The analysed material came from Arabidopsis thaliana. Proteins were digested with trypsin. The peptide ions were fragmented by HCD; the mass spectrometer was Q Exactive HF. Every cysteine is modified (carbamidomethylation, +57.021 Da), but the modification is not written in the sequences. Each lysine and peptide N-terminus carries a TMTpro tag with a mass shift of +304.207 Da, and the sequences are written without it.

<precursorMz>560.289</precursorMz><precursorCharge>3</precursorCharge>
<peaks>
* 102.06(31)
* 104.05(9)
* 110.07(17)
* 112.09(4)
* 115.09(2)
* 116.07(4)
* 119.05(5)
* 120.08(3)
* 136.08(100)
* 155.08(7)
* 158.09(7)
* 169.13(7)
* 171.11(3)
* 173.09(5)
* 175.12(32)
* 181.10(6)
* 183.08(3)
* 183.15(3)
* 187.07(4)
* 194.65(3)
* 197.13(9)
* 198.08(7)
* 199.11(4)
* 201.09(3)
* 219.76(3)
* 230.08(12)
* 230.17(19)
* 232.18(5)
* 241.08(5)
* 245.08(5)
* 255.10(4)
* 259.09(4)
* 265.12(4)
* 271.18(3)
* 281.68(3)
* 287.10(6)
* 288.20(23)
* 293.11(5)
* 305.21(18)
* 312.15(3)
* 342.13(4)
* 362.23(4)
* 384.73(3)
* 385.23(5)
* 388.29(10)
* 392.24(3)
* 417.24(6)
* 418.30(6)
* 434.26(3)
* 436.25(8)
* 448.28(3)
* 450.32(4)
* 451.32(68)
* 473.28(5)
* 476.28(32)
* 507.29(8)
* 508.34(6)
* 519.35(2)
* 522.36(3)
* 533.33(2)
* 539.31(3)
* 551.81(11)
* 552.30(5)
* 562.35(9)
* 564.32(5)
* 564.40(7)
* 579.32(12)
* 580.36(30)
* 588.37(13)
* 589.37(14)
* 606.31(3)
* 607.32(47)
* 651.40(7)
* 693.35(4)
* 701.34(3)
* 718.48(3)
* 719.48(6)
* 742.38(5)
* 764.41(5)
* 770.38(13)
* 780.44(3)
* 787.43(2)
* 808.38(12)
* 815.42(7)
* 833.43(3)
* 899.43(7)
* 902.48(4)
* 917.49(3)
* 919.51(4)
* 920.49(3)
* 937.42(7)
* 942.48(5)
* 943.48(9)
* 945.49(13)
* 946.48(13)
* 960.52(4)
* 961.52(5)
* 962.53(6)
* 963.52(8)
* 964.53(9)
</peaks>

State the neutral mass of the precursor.
1677.845 Da = 3 × (m/z − 1.00728).

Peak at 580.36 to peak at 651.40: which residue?
For a gap of 71.04, the match is alanine (A), with residue mass 71.04.

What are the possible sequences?
GNMYEEAEK (99%)

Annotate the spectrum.
  136.08 immonium Y
  451.32 y1
  607.32 b3
  476.28 b2
  102.06 immonium E
  580.36 y2
  305.21 intact tag
  770.38 b4
  579.32 a3
  104.05 immonium M
  562.35 y2-18
  651.40 y3
  742.38 a4
  362.23 b1
  281.68 y2-18^2+
  780.44 y4
  448.28 a2

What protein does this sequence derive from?
Pentatricopeptide repeat-containing protein At1g02370, mitochondrial (At1g02370, Q9FZ24), residues 396 to 404 (not unique: other genes encoding it, 1).

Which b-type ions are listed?
b1, b2, b3 and b4.